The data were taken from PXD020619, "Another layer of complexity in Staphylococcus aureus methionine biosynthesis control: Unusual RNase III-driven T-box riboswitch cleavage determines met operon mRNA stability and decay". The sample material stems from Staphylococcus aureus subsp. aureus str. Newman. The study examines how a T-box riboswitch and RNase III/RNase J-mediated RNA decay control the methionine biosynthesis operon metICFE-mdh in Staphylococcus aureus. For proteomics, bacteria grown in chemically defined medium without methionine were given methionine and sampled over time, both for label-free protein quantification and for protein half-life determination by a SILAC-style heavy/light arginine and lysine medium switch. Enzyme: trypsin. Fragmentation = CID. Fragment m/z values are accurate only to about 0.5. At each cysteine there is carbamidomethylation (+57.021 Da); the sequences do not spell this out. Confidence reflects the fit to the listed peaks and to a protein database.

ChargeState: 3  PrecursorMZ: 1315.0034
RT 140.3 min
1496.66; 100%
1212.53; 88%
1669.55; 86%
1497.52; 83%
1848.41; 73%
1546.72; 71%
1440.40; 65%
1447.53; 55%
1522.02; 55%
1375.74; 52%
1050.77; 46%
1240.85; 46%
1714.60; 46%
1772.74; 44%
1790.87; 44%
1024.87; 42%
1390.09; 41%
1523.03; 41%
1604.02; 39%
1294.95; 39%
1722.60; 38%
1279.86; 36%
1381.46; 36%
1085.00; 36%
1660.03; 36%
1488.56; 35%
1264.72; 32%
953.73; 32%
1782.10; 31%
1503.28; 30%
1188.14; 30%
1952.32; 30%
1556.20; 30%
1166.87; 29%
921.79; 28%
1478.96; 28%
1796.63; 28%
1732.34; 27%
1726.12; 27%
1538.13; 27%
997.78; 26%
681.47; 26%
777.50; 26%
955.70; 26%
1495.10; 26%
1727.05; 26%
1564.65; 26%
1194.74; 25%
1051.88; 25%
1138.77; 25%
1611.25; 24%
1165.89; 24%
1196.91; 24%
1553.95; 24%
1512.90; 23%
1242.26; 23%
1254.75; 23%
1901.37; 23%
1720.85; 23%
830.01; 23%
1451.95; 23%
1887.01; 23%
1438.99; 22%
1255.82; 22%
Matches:
* K(+8)IDEIMDVLESNANSEVFELHGSVIDEPVEIQSIK(+8) (probable, 90%)
Chemical formula: C159[13C]12H276N38[15N]4O61S
Calculated monoisotopic mass: 3941.9791 Da
Error: +2.4 ppm
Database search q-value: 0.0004
Protein match: DNA-directed RNA polymerase subunit beta (rpoB, A6QEJ4)
Residues: 314-348
Stretches of unproven order: K1-V8, L9-E10, S11-S15, F18-L20, G22-I25, P28-K35
Assigned peaks:
830.01 → y_15²⁺
921.79 → y_8
1024.87 → y_18²⁺
1050.77 → y_9
1051.88 → y_9+i
1138.77 → y_20²⁺
1194.74 → b_10
1390.09 → b_25²⁺
1447.53 → b_26²⁺
1496.66 → y_27²⁺
1522.02 → y_14
1523.03 → y_14+i
1796.63 → b_16